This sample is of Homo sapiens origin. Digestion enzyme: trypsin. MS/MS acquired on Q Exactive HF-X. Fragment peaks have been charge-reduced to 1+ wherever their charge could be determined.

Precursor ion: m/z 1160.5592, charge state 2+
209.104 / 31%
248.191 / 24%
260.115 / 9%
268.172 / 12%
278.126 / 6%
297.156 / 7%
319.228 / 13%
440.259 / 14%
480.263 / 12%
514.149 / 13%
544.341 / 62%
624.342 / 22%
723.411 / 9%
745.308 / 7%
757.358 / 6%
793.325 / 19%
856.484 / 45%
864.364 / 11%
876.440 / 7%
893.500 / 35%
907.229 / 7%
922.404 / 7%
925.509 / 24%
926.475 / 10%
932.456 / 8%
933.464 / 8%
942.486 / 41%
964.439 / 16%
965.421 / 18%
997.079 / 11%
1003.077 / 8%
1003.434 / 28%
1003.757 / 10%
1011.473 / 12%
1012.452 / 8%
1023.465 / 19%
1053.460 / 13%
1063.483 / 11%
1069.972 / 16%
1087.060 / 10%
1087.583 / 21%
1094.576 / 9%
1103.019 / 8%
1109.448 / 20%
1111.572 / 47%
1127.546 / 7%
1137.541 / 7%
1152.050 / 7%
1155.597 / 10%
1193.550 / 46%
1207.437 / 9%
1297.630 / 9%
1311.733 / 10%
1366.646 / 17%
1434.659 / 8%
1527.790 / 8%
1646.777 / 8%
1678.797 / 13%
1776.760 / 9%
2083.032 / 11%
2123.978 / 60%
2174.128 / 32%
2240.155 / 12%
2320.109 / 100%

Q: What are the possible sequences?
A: GYTDPC(+57.02)VATSLK(+4.03)S(+79.97)PSQPQAPK(+4.03)
Assignment confidence: 99%

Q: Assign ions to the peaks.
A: 248.191 y2 | 297.156 PQA internal | 319.228 y3 | 544.341 y5 | 793.325 b7 | 856.484 y8 | 864.364 b8 | 893.500 y17-H3PO4^2+ | 925.509 y9-H3PO4 | 933.464 y17-H2O^2+ | 942.486 y17^2+ | 965.421 b9 | 1023.465 y9 | 1111.572 parent-H3PO4^2+ | 1152.050 parent-NH3^2+ | 1155.597 y10 | 1297.630 b12 | 1366.646 b13-H3PO4 | 1527.790 y14 | 1678.797 b16-H3PO4 | 1776.760 b16 | 2083.032 y19-NH3 | 2320.109 parent

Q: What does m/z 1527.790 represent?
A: The signal at m/z 1527.790 corresponds to y14, namely the last 14 residues (ATSLKSPSQPQAPK), charge 1+.

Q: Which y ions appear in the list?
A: y2, y3, y5, y8, y9, y10, y14 and y17.

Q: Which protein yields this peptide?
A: Hematopoietic SH2 domain-containing protein (HSH2D, Q96JZ2), residues 264 to 284.